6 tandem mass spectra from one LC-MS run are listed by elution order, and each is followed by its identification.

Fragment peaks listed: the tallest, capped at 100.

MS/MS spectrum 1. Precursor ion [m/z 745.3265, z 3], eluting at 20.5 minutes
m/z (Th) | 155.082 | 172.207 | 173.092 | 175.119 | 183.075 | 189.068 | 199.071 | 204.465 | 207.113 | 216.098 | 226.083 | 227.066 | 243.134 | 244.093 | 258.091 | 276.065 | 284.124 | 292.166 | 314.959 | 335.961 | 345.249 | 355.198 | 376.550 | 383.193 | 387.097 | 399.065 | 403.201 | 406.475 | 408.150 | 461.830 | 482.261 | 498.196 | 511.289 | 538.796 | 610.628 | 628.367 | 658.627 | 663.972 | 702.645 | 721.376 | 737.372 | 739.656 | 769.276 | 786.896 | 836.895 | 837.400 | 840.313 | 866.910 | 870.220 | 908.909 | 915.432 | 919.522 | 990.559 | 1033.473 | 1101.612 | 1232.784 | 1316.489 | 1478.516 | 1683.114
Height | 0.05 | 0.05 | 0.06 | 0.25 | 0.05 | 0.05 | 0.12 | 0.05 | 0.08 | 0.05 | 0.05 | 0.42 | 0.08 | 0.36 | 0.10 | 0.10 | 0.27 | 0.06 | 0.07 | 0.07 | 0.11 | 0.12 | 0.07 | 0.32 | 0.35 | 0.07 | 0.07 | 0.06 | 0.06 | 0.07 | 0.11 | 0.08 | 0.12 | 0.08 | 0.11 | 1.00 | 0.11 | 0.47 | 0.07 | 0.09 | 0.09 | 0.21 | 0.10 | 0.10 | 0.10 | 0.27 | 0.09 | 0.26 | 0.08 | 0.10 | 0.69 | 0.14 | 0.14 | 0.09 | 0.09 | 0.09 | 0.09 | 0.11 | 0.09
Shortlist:
* EDC(cam)PC(cam)MHNEAAYKPGEVVK - high, 99%
Matched intensity: 65% | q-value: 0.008 | Neutral mass: 2232.958 Da | Order not shown by the fragments: E1-D2, H7-A10, P14-E16, V17-K19
Peak labels: 345.249 [y3 +VVK]; 628.367 [y6 +PGE]; 919.522 [y8 +YK]; 990.559 [y9 +A]; 721.376 [y13^2]; 786.896 [y14^2 +M]; 866.910 [y15^2 +C(cam)]; 915.432 [y16^2 +P]; 610.628 [y16^3]; 663.972 [y17^3 +C(cam)]; 1478.516 [b12]; 227.066 [b2-18]; 387.097 [b3-18]; 739.656 [precursor-17^3]; 155.082 [PG internal]; 216.098 [NE-28 internal]; 226.083 [NE-18 internal]; 244.093 [NE internal]; 258.091 [C(cam)P internal]; 276.065 [DC(cam) internal]; 284.124 [PGE internal]; 292.166 [YK internal]; 383.193 [PGEV internal]; 482.261 [PGEVV internal]; 769.276 [PC(cam)MHNE internal]

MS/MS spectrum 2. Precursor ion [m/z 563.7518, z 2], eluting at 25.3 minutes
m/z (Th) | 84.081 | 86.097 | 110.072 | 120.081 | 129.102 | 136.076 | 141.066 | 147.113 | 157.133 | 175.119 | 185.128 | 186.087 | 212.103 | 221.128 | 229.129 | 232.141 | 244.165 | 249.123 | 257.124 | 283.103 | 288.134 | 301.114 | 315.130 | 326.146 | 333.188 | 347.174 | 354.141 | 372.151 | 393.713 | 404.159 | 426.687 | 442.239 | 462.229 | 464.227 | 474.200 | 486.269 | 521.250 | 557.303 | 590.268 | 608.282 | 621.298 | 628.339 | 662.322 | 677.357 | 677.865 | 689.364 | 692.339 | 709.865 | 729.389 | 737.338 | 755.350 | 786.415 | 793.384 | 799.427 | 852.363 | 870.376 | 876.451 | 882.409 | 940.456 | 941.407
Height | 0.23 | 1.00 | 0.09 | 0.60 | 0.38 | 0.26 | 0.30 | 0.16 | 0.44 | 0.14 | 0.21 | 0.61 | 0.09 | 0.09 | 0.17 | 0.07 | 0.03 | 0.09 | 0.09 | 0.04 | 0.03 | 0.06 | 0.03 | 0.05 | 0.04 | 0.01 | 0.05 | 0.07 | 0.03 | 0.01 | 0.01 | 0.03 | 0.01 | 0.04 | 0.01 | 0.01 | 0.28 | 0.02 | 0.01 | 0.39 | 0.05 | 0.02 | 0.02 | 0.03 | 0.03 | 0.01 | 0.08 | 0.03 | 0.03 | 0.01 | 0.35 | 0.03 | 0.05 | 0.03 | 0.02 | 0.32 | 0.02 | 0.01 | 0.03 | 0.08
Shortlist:
* GGAADFSGMTGR - high, 99%
Matched intensity: 45% | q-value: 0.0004 | Neutral mass: 1125.489 Da | Order not shown by the fragments: G1-A3
Peak labels: 175.119 [y1 +R]; 232.141 [y2 +G]; 333.188 [y3 +T]; 464.227 [y4 +M]; 521.250 [y5 +G]; 608.282 [y6 +S]; 755.350 [y7 +F]; 870.376 [y8 +D]; 941.407 [y9 +A]; 186.087 [b3 +GGA]; 257.124 [b4 +A]; 372.151 [b5 +D]; 590.268 [y6-18]; 737.338 [y7-18]; 852.363 [y8-18]; 426.687 [y8-18^2]; 354.141 [b5-18]; 229.129 [a4]; 315.130 [GAAD internal]; 120.081 [imm F]

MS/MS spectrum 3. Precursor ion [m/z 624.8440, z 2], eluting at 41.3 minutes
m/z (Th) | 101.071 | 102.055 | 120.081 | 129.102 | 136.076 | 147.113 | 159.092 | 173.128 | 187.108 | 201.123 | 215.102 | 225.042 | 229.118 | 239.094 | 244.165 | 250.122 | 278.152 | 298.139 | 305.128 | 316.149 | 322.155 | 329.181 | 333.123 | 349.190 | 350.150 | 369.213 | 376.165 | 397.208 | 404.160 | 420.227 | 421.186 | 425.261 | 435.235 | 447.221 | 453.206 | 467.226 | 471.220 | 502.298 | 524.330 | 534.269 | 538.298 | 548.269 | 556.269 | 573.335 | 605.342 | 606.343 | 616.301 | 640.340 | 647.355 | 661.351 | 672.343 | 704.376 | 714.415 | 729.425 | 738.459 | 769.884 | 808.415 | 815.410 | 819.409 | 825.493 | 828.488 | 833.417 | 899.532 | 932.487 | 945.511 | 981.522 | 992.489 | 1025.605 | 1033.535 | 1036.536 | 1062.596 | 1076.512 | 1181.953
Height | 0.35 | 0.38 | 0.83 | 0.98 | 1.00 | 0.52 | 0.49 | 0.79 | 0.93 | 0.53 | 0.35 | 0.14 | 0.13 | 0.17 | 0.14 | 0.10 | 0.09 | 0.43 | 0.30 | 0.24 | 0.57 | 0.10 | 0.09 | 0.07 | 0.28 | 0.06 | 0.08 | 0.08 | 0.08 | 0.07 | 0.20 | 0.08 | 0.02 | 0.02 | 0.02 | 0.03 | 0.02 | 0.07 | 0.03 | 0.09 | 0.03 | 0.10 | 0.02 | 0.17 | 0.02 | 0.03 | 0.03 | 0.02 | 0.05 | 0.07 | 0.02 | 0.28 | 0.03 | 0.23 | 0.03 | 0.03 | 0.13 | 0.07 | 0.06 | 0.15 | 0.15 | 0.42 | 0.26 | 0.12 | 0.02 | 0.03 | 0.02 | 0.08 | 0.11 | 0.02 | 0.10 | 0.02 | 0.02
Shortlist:
* WYAVGVAGNAIK - high, 99%
Matched intensity: 36% | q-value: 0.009 | Neutral mass: 1247.673 Da | Order not shown by the fragments: G5-V6, G8-I11
Peak labels: 147.113 [y1 +K]; 502.298 [y5]; 573.335 [y6 +A]; 729.425 [y8 +GV]; 828.488 [y9 +V]; 899.532 [y10 +A]; 1062.596 [y11 +Y]; 350.150 [b2 +WY]; 421.186 [b3 +A]; 129.102 [y1-18]; 322.155 [a2]; 136.076 [imm Y]; 159.092 [imm W]

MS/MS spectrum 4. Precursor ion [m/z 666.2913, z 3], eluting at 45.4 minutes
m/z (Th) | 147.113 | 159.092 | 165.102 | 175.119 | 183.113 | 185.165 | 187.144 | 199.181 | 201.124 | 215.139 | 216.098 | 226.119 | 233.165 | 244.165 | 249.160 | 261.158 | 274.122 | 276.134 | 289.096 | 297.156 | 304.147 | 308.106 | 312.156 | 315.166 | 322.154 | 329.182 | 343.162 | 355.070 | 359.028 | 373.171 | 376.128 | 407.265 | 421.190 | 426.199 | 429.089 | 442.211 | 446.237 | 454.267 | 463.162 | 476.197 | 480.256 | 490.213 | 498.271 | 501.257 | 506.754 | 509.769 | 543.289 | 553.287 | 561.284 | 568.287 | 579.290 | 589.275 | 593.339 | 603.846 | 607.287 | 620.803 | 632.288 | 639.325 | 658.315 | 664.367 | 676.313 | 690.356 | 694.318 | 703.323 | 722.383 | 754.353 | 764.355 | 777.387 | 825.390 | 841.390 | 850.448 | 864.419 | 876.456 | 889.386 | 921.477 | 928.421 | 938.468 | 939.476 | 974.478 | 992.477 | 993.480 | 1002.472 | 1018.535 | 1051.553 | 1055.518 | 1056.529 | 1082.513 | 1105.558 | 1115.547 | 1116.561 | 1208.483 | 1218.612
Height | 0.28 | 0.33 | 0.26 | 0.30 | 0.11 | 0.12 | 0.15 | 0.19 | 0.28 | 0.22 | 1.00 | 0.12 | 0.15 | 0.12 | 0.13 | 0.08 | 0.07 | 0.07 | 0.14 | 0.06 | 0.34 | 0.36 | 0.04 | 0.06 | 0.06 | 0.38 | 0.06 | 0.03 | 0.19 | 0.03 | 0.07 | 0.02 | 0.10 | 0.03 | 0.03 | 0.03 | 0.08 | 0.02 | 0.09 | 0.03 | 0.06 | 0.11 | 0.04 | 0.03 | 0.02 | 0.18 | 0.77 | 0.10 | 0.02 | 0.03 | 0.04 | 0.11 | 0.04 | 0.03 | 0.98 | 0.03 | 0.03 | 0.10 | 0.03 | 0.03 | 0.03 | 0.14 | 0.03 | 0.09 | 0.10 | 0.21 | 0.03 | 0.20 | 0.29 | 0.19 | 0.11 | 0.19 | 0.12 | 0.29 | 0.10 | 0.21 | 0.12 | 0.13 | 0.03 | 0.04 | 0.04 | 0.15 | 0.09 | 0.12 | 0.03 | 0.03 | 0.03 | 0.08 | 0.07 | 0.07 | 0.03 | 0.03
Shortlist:
* FC(cam)LSVSSC(cam)QSSFPSTM(ox)R - high, 99%
Matched intensity: 37% | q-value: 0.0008 | Neutral mass: 1995.852 Da | Order not shown by the fragments: F1-C2, S4-V5, S7-Q9, P13-T15
Peak labels: 175.119 [y1 +R]; 322.154 [y2 +M(ox)]; 304.147 [y5^2 +PST]; 754.353 [y6 +F]; 841.390 [y7 +S]; 928.421 [y8 +S]; 308.106 [b2 +FC(cam)]; 421.190 [b3 +L]; 607.287 [b5 +SV]; 694.318 [b6 +S]; 446.237 [y4-64]; 543.289 [y5-64]; 690.356 [y6-64]; 777.387 [y7-64]; 864.419 [y8-64]; 992.477 [y9-64]; 490.213 [b4-18]; 589.275 [b5-18]; 676.313 [b6-18]; 376.128 [SC(cam)Q internal]; 463.162 [SSC(cam)Q internal]; 993.480 [y9-64 13C]

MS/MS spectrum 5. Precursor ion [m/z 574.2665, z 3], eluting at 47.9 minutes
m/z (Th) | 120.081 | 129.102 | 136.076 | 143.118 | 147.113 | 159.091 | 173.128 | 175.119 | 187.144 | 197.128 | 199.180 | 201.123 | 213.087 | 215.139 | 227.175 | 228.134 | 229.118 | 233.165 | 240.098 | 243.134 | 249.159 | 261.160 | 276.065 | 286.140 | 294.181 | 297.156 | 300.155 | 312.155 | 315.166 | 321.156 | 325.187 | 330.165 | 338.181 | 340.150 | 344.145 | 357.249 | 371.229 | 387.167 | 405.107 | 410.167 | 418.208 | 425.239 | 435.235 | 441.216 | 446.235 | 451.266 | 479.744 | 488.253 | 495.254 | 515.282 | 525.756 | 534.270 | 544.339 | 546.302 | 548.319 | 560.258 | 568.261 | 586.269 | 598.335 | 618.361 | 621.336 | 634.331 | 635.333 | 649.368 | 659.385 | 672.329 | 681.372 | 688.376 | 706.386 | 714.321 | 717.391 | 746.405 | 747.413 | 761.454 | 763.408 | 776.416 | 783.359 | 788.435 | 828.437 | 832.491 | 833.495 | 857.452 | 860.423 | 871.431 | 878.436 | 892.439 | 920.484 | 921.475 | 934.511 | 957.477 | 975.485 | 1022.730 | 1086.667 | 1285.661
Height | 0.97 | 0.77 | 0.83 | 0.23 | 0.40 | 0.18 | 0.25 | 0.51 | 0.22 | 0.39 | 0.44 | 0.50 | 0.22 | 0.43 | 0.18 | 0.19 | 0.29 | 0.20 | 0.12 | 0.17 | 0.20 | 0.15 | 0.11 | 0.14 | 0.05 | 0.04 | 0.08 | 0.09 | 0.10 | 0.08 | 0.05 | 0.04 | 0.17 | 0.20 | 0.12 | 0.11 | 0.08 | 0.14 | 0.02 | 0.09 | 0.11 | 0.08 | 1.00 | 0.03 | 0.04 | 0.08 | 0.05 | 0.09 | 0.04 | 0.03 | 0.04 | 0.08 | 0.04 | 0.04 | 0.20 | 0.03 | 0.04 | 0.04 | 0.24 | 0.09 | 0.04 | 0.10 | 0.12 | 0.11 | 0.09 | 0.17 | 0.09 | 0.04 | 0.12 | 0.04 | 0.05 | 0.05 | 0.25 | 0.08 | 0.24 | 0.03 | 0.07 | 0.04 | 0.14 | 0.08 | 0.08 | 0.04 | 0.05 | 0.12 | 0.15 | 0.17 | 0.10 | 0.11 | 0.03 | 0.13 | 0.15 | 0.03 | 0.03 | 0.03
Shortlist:
* EIDLDC(cam)PDGGTIPYR - high, 99%
Matched intensity: 34% | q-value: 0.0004 | Neutral mass: 1719.778 Da | Order not shown by the fragments: E1-I2, D3-D5
Peak labels: 175.119 [y1 +R]; 338.181 [y2 +Y]; 435.235 [y3 +P]; 548.319 [y4 +I]; 649.368 [y5 +T]; 325.187 [y5^2]; 706.386 [y6 +G]; 763.408 [y7 +G]; 878.436 [y8 +D]; 975.485 [y9 +P]; 488.253 [y9^2]; 568.261 [y10^2 +C(cam)]; 243.134 [b2 +EI]; 586.269 [b5 +DLD]; 321.156 [y2-17]; 418.208 [y3-17]; 688.376 [y6-18]; 860.423 [y8-18]; 957.477 [y9-18]; 340.150 [b3-18]; 215.139 [a2]; 330.165 [a3]; 344.145 [DLD internal]; 136.076 [imm Y]

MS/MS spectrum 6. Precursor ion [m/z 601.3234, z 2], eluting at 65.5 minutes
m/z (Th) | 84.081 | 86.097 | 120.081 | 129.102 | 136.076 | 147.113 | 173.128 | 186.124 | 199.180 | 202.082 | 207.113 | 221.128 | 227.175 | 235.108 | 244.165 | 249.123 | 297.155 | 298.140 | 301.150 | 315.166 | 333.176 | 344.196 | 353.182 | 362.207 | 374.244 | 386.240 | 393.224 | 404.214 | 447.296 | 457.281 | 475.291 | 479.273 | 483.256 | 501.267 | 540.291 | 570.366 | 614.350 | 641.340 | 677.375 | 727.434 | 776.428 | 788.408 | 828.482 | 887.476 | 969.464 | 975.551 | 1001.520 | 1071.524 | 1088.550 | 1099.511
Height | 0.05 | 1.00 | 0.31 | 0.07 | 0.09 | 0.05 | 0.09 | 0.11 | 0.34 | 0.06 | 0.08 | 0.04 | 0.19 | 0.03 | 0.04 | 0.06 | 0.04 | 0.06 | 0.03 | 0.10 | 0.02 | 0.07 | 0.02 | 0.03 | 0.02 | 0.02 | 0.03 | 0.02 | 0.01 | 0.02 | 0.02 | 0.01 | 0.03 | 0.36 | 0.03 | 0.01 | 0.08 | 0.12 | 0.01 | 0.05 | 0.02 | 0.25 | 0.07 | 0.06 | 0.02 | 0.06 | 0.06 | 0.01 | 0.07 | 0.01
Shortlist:
* ISNVFTFAFR - high, 98%
Matched intensity: 63% | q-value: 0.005 | Neutral mass: 1200.632 Da | Order not shown by the fragments: A8-R10
Peak labels: 393.224 [y3 +AFR]; 540.291 [y4 +F]; 641.340 [y5 +T]; 788.408 [y6 +F]; 887.476 [y7 +V]; 1001.520 [y8 +N]; 501.267 [y8^2]; 1088.550 [y9 +S]; 315.166 [b3 +ISN]; 1071.524 [y9-17]; 297.155 [b3-18]; 298.140 [b3-17]; 173.128 [a2]; 202.082 [SN internal]; 221.128 [FT-28 internal]; 249.123 [FT internal]; 301.150 [SNV internal]; 86.097 [imm L/I]; 120.081 [imm F]

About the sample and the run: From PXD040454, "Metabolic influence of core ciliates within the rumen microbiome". Taxon: Capra hircus. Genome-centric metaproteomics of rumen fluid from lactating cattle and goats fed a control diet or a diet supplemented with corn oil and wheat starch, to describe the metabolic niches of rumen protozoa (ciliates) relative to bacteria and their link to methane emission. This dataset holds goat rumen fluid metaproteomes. The sample: material: rumen fluid. Proteins were cut into peptides with trypsin. Measurements were performed with Q Exactive HF as the instrument.